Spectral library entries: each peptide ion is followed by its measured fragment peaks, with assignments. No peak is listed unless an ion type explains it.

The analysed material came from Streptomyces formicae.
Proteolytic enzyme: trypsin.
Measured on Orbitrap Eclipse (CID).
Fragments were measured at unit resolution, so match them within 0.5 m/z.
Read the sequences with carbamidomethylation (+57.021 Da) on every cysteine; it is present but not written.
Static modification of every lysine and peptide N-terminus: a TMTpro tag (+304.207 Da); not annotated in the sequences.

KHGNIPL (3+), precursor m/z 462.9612
229.12	29	y2 or y4++
387.28	4	b5+++
579.86	100	b5++
Confidence in the match: 0.90

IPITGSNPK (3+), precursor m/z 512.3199
274.66	47	y2++
331.70	6	y3++
365.24	3	b4++
384.71	14	b5-H2O++
393.69	9	b5++
403.70	4	y5++
418.25	11	b1
428.23	14	b6-H2O++
437.20	9	b6++
451.35	8	y1
454.19	4	y6++
485.22	31	b7-H2O++
494.27	12	b7++
497.30	4	b2-H2O
548.32	100	y2
549.28	15	y2 isotope
628.41	17	b3
729.53	9	b4
730.53	2	b4 isotope
786.44	3	b5
855.50	4	b6-H2O
856.57	1	b6-H2O isotope
873.48	4	b6
874.42	1	b6 isotope
970.53	8	b7-NH3
971.54	2	b7-NH3 isotope
987.54	9	b7
988.54	3	b7 isotope
Confidence in the match: 0.99